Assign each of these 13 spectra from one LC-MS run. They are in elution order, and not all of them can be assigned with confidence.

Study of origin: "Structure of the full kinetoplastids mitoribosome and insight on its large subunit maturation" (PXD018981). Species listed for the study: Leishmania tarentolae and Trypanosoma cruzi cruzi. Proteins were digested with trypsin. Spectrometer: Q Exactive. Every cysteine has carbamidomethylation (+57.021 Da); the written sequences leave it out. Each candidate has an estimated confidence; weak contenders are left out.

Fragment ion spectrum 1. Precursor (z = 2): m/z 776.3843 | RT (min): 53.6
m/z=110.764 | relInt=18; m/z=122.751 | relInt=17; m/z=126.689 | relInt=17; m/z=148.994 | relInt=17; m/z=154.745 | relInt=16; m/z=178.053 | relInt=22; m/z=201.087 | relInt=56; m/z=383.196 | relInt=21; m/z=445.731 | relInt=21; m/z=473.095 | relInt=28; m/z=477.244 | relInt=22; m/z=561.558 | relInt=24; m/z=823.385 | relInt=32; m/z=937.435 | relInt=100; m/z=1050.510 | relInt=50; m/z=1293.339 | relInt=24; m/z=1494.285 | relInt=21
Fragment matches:
201.09 → b2
383.20 → b4-H2O
477.24 → y5
823.39 → y9
937.44 → y10
1050.51 → y11
Top candidate: AEVTTINSSTASASGR - probable, 90%
PTMs: none
Monoisotopic mass: 1550.7536 Da
Precursor error: +0.3 ppm
Bonds covered: 5 of 15
Termini: one end was not made by the enzyme

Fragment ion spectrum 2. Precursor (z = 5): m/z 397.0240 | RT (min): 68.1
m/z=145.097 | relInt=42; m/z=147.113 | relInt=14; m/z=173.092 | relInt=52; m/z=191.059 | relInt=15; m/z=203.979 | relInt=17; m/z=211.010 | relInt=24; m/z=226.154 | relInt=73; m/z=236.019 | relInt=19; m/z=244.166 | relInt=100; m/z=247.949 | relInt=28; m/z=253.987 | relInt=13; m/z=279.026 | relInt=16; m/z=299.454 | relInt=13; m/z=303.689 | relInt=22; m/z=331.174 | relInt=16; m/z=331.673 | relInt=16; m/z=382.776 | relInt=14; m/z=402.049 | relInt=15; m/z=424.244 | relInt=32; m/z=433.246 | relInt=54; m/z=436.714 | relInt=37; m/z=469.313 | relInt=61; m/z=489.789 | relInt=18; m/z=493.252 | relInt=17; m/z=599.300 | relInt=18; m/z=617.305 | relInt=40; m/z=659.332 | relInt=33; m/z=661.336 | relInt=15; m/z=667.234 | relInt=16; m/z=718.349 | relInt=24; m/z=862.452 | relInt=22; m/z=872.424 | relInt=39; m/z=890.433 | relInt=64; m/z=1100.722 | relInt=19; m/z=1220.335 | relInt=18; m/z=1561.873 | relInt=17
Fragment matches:
145.10 → a2
147.11 → y1
173.09 → b2
226.15 → y2-H2O
244.17 → y2
303.69 → y5(2+)
424.24 → y8-H2O(2+)
433.25 → y8(2+)
436.71 → b8-H2O(2+)
469.31 → y4
489.79 → y9(2+)
493.25 → b9-H2O(2+)
617.31 → int(PERFS)
872.42 → b8-H2O
890.43 → b8
Top candidate: TATPERFSILGTTHPKPK - probable, 90%
PTMs: none
Monoisotopic mass: 1980.0793 Da
Precursor error: +2.2 ppm
Bonds covered: 8 of 17
Termini: one end was not made by the enzyme

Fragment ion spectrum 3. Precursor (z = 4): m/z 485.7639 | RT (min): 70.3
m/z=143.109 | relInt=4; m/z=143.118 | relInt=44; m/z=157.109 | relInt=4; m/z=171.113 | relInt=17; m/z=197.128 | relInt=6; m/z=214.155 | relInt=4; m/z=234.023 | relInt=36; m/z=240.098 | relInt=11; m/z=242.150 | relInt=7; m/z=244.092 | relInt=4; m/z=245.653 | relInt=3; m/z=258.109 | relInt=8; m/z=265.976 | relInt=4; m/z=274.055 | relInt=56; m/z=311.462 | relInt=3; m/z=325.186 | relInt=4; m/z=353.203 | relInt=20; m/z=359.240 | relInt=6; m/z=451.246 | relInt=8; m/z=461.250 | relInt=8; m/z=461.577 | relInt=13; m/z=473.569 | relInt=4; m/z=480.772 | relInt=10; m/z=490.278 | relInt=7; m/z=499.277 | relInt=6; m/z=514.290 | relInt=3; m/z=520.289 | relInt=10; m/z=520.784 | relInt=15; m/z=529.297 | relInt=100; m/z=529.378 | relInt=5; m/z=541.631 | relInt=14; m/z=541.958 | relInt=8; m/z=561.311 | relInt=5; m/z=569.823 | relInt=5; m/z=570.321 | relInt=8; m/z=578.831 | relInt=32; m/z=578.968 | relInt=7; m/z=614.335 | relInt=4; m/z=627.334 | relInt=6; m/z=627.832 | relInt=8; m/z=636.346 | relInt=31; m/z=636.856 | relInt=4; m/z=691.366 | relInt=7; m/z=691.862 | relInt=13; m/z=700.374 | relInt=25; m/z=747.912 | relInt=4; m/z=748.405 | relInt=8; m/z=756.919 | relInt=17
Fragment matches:
143.12 → a2
157.11 → y1-H2O
171.11 → b2
197.13 → int(VP)
214.16 → int(QL-CO)
240.10 → int(EQ-H2O)
242.15 → int(QL)
244.09 → int(QD)
258.11 → int(EQ)
353.20 → y9(3+)
480.77 → y8(2+)
520.29 → y9-H2O(2+)
520.78 → y9-NH3(2+)
529.30 → y9(2+)
569.82 → y10-H2O(2+)
570.32 → y10-NH3(2+)
578.83 → y10(2+)
627.33 → y11-H2O(2+)
627.83 → y11-NH3(2+)
636.35 → y11(2+)
691.37 → y12-H2O(2+)
691.86 → y12-NH3(2+)
700.37 → y12(2+)
747.91 → y13-H2O(2+)
748.41 → y13-NH3(2+)
756.92 → y13(2+)
Top candidate: GLEQLQDVPTSTSRRPR - probable, 90%
PTMs: none
Monoisotopic mass: 1939.0235 Da
Precursor error: +1.5 ppm
Bonds covered: 7 of 16
Termini: one end was not made by the enzyme

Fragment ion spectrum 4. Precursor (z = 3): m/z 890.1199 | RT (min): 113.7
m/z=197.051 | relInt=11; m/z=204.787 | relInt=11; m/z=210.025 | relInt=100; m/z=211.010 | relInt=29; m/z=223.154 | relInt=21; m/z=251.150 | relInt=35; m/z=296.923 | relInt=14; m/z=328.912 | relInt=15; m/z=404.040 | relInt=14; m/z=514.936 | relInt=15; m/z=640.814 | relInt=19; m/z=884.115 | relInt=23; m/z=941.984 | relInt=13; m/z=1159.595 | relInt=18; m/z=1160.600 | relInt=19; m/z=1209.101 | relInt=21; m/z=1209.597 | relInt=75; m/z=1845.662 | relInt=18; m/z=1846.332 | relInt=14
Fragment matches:
223.15 → a2
251.15 → b2
884.12 → parent-NH3(3+)
1159.60 → y11
1160.60 → y11+i
1209.10 → y23(2+)
1209.60 → b11
Top candidate: HLFSASPRDTPAVEPTDVSDSLLGR with an M+1 precursor - uncertain, 60%; else none of these - uncertain, 40%

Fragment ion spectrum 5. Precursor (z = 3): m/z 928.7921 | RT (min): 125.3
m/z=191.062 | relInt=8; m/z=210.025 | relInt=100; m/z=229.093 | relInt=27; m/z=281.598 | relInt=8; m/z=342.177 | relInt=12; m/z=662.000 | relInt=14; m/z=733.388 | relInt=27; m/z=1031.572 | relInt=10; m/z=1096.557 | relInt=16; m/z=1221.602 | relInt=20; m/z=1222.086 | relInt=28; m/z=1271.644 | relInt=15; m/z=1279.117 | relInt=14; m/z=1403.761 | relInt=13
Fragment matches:
229.09 → b2
342.18 → b3
733.39 → y7
1096.56 → y20(2+)
1221.60 → y22(2+)
1403.76 → y13
Top candidate: NNISYMADVERSMKNPTVPGLMSTK with an M+1 precursor - uncertain, 60%; else none of these - uncertain, 40%

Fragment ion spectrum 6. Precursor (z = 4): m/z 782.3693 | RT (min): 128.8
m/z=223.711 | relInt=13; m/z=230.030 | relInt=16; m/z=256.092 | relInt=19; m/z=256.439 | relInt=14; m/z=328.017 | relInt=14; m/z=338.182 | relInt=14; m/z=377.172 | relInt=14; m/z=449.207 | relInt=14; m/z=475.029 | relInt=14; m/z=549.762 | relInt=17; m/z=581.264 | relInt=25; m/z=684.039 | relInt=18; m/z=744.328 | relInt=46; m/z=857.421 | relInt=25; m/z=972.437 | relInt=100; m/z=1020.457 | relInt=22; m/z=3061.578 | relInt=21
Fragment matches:
256.09 → b3-H2O
338.18 → y2
581.26 → y4
744.33 → y5
972.44 → y7
Top candidate: DSAEAVAHAADSKGLKGMDN[Deamidated]AIDLYNEYR with an M+1 precursor - uncertain, 50%; else DSAEAVAHAADSKGLKGMDNAIDLYNEYR with an M+2 precursor - outside chance, 10%; else none of these - uncertain, 40%

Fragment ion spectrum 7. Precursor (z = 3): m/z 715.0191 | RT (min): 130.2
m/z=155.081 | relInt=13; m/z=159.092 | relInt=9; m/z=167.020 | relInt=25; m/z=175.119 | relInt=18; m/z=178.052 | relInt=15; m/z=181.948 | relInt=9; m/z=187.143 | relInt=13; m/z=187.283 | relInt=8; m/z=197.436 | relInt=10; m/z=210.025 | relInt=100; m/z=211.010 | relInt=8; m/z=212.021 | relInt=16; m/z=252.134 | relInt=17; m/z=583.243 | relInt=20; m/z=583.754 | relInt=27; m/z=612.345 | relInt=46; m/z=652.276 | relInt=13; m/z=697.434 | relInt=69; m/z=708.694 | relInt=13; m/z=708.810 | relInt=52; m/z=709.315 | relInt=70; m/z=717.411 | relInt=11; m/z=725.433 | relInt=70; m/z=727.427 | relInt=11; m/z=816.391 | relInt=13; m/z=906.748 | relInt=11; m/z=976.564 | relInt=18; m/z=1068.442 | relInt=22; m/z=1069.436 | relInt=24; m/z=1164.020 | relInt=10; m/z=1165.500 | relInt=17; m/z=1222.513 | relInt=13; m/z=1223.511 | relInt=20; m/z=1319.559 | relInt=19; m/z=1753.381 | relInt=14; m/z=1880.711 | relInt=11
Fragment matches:
159.09 → imm W
175.12 → y1
252.13 → int(PPG)
583.24 → y9(2+)
612.35 → b6
652.28 → y4
697.43 → a7
708.81 → y12(2+)
709.32 → y12(2+)+i
725.43 → b7
976.56 → b10
1068.44 → y8
1069.44 → y8+i
1165.50 → y9
1222.51 → y10
1223.51 → y10+i
1319.56 → y11
Top candidate: RSLPTGIPPGPPGFDWMCR with an M+2 precursor - probable, 90%
PTMs: only the fixed ones
Monoisotopic mass: 2140.0346 Da
Bonds covered: 8 of 18

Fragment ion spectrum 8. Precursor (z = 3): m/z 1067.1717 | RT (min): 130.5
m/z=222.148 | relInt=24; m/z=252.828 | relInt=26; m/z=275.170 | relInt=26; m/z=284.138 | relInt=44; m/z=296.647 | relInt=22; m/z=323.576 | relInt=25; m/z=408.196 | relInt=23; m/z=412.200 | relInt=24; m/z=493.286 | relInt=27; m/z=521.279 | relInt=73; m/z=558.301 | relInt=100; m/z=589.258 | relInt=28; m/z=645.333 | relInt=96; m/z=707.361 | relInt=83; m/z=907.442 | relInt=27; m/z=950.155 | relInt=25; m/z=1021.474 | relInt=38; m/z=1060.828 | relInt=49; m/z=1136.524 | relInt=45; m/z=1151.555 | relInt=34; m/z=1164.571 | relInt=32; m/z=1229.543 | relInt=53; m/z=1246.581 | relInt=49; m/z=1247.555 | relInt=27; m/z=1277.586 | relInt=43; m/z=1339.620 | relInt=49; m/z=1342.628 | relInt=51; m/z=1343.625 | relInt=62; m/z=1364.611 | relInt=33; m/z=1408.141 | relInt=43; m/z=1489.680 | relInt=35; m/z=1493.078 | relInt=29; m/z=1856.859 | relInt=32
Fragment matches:
275.17 → y2
284.14 → int(PW)
408.20 → int(AAQH)
493.29 → a5
521.28 → b5
558.30 → y4
645.33 → y5
707.36 → b6
907.44 → y7
1021.47 → y8
1060.83 → parent-NH3(3+)
1229.54 → b10
1342.63 → b11
1343.63 → b11+i
1364.61 → y11
Top candidate: LAAQHWYTEELFSKETQNNFDSPWQK with an M+2 precursor - uncertain, 40%; else LAAQHWYTEELFSKETQN[Deamidated]NFDSPWQK with an M+1 precursor - uncertain, 40%; else none of these - outside chance, 20%

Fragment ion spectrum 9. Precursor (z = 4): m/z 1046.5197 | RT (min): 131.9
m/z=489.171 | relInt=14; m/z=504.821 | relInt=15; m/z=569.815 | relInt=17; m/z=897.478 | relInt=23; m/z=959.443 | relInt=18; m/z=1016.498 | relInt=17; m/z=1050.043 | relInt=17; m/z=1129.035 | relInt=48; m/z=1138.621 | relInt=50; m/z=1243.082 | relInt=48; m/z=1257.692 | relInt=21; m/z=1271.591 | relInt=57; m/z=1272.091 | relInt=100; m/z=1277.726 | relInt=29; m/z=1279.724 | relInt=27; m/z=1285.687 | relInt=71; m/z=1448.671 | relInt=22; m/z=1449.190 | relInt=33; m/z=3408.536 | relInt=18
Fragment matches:
569.82 → b9(2+)
897.48 → b7
959.44 → y18(2+)
1129.04 → y21(2+)
1138.62 → b9
1243.08 → y23(2+)
1257.69 → a10
1271.59 → y24(2+)
1272.09 → y24(2+)+i
1285.69 → b10
Top candidate: LQELREQLQFPGTVGPMPEIMSATGRPAESYTEAYGAR with an M+2 precursor - uncertain, 60%; else none of these - uncertain, 40%

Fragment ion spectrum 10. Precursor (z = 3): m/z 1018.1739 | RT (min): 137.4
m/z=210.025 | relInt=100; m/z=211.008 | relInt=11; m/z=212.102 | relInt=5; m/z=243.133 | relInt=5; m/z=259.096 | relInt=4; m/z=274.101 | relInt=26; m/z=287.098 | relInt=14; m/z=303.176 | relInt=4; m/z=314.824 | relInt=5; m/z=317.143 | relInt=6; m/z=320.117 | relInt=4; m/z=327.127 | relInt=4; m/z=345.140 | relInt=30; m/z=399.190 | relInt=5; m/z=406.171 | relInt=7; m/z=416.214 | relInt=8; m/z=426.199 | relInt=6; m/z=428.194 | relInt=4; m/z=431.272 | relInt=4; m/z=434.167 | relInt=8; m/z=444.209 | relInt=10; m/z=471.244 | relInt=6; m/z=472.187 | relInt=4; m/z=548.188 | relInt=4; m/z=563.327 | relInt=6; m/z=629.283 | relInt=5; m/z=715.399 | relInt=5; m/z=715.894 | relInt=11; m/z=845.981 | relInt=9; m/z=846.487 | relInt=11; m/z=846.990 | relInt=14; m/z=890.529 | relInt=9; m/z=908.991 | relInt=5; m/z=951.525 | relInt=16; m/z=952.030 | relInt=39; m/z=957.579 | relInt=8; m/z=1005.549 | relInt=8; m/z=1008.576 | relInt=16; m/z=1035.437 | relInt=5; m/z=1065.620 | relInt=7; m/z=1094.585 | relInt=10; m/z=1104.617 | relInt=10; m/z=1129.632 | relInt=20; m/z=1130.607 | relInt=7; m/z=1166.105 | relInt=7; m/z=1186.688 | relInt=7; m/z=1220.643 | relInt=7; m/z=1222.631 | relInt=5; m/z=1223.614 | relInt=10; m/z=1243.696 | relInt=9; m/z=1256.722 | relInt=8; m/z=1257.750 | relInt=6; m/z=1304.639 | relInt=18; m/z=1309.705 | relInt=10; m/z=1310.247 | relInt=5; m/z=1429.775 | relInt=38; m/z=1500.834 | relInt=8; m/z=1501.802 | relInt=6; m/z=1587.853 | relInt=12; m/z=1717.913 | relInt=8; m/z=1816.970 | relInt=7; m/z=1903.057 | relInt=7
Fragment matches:
274.10 → b3
303.18 → y2
327.13 → b4-H2O
345.14 → b4
416.21 → a5
426.20 → b5-H2O
444.21 → b5
471.24 → int(LEEV)
563.33 → y4
715.40 → y12(2+)
715.89 → y12(2+)+i
890.53 → y7
1005.55 → y8
1104.62 → y9
1222.63 → y22(2+)
1429.78 → y12
1500.83 → y13
1587.85 → y14
Top candidate: TGDAVYDAALEEVESAPIDVDAKQFLQR with an M+2 precursor - probable, 90%
PTMs: none
Monoisotopic mass: 3049.4880 Da
Bonds covered: 12 of 27

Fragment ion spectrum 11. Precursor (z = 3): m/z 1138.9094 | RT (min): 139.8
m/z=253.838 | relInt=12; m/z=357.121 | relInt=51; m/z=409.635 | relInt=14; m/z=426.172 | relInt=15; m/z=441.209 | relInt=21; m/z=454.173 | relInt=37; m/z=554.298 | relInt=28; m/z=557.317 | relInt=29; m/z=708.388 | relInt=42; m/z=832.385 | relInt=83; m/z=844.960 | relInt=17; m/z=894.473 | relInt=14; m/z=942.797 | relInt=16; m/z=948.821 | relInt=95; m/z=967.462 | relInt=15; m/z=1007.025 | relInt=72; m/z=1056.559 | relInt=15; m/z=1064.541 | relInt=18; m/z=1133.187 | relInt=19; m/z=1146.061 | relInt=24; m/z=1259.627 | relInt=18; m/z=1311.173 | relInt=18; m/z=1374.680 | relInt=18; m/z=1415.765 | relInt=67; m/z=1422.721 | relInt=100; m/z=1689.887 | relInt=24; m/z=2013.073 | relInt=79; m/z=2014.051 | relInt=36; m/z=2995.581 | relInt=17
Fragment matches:
357.12 → b3-NH3
441.21 → int(PGATN)
454.17 → b4-NH3
557.32 → y4
708.39 → y11(2+)
844.96 → y13(2+)
894.47 → y14(2+)
1007.03 → y16(2+)
1064.54 → y17(2+)
1146.06 → y18(2+)
1259.63 → y20(2+)
1415.77 → y11
1422.72 → y24(2+)
2013.07 → y16
Top candidate: CNVPVPGATNIYDPQVSWPYVEKLEPWVR with an M+1 precursor - probable, 90%
PTMs: only the fixed ones
Monoisotopic mass: 3412.6914 Da
Bonds covered: 9 of 28

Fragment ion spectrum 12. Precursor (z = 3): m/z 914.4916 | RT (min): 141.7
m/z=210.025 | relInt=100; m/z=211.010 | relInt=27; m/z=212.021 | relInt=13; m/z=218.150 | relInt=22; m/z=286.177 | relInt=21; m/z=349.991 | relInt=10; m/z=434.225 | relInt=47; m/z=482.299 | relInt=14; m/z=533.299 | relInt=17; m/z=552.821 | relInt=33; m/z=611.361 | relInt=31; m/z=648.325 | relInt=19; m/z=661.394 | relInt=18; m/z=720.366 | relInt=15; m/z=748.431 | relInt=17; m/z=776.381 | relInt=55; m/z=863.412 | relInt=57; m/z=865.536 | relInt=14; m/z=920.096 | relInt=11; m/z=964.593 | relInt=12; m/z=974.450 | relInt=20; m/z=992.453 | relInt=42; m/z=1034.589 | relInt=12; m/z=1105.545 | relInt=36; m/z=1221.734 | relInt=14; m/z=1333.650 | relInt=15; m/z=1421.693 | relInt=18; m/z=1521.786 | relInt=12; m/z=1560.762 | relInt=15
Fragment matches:
218.15 → y2
286.18 → b3
434.23 → y4
482.30 → b5
533.30 → y5
648.33 → y6
748.43 → b8-H2O
776.38 → y8
863.41 → y9
964.59 → b10
974.45 → y10-H2O
992.45 → y10
1034.59 → b11-NH3
1105.55 → y11
1221.73 → b13
1333.65 → y13
Top candidate: LATPVQGVVVSAVVSDLLESGADVSEAK with an M+1 precursor - probable, 90%
PTMs: none
Monoisotopic mass: 2739.4542 Da
Bonds covered: 13 of 27

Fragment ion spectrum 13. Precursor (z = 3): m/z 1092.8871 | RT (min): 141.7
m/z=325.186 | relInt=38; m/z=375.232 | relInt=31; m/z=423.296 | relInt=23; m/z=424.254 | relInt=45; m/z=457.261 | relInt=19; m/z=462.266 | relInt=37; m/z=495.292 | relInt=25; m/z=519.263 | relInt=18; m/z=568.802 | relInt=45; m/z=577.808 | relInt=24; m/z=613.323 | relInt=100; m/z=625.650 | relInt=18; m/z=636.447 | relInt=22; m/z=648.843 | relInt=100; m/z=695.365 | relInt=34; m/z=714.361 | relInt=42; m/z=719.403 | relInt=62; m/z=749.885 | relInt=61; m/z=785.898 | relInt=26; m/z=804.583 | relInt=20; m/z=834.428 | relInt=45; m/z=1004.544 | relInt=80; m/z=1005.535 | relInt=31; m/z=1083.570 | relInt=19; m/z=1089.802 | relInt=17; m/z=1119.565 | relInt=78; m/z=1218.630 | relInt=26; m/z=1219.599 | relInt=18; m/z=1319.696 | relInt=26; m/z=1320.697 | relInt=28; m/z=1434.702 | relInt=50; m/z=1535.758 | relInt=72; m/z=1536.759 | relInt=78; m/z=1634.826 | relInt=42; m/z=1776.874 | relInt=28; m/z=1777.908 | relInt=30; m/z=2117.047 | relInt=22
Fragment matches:
325.19 → b3
375.23 → y3
424.25 → b4
462.27 → y4
495.29 → b5
695.37 → b7
719.40 → y7
834.43 → y8
1004.54 → y10
1119.57 → y11
1218.63 → y12
1319.70 → y13
1320.70 → y13+i
1434.70 → y14
1535.76 → y15
1536.76 → y15+i
1634.83 → y16
1776.87 → y18
Top candidate: NPLVAEASTATVAAMAAAVTDTVDGLDGSLSSIR with an M+2 precursor - probable, 90%
PTMs: none
Monoisotopic mass: 3273.6399 Da
Bonds covered: 16 of 33